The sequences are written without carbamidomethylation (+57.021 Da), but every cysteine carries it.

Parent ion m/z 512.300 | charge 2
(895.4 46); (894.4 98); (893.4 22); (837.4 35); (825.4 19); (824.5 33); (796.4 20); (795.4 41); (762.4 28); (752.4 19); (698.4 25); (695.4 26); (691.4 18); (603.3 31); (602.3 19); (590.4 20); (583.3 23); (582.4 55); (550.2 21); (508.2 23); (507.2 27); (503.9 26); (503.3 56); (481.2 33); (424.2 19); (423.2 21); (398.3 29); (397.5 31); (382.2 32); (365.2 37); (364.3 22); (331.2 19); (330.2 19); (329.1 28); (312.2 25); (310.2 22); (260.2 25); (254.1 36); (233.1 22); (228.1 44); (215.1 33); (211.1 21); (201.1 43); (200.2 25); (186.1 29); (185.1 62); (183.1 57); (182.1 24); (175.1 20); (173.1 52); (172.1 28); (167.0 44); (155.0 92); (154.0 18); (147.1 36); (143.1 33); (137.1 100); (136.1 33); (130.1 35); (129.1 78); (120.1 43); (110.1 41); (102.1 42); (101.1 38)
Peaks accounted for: 155.0 -> y1+, 254.1 -> y2+, 382.2 -> y3+, 481.2 -> y4+, 582.4 -> y5+, 695.4 -> y6+, 824.5 -> y7+, 200.2 -> b2+, 329.1 -> b3+, 137.1 -> y1-H2O+, 364.3 -> y3-H2O+, 182.1 -> b2-H2O+, 312.2 -> b3-NH3+, 752.4 -> b7-H2O+, 101.1 -> a1+, 172.1 -> a2+, 503.3 -> parent-H2O++, 583.3 -> y5+ M+1, 825.4 -> y7+ M+1
Sequences that fit:
* QAELTVQVK[+8.0142] (confidence 99%)
PTMs: a heavy SILAC label on K9 | Theoretical neutral mass: 1022.5852 Da | Matched intensity: 32% | Neutral mass: 1022.585 Da

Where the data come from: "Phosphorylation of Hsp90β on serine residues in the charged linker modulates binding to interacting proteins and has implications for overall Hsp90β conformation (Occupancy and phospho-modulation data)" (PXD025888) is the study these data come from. The material is from Homo sapiens. The data come from Orbitrap Fusion. Low-resolution MS/MS; allow 0.5 m/z on fragment masses.